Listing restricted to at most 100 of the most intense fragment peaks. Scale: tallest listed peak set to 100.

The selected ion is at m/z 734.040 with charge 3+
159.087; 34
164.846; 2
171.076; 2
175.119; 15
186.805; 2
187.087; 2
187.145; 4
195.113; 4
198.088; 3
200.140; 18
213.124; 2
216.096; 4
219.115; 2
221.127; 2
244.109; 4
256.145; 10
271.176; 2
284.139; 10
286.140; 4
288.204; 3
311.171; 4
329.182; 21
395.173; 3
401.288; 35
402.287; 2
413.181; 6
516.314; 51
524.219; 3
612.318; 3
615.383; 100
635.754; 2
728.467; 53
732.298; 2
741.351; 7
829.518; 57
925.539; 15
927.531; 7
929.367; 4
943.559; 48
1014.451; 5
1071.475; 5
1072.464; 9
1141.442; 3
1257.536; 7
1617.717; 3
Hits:
#1 AKEPWEGSEGWNTLVDLLR: 0.99
Molecular formula: C99H150N26O31
Theoretical neutral mass: 2199.0960 Da
Bonds covered: 14 of 18
Taxon: Sordaria macrospora
Precursor neutral mass: 2199.098 Da
Order taken from the database: A1-K2, P4-W5, G7-E9
Matched peaks: y1 at 175.119; internal NT-H2O at 198.088; b2 at 200.140; internal NT at 216.096; internal GW at 244.109; internal PW-CO at 256.145; y2-NH3 at 271.176; internal PW at 284.139; y2 at 288.204; b3-H2O at 311.171; b3 at 329.182; internal EPW-H2O at 395.173; y3 at 401.288; internal EPW at 413.181; y4 at 516.314; b5 at 612.318; y5 at 615.383; y6 at 728.467; b6 at 741.351; y7 at 829.518; y8-H2O at 925.539; y8 at 943.559; b9 at 1014.451; b10 at 1071.475

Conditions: The sample comes from Sordaria macrospora. Digestion protease: trypsin.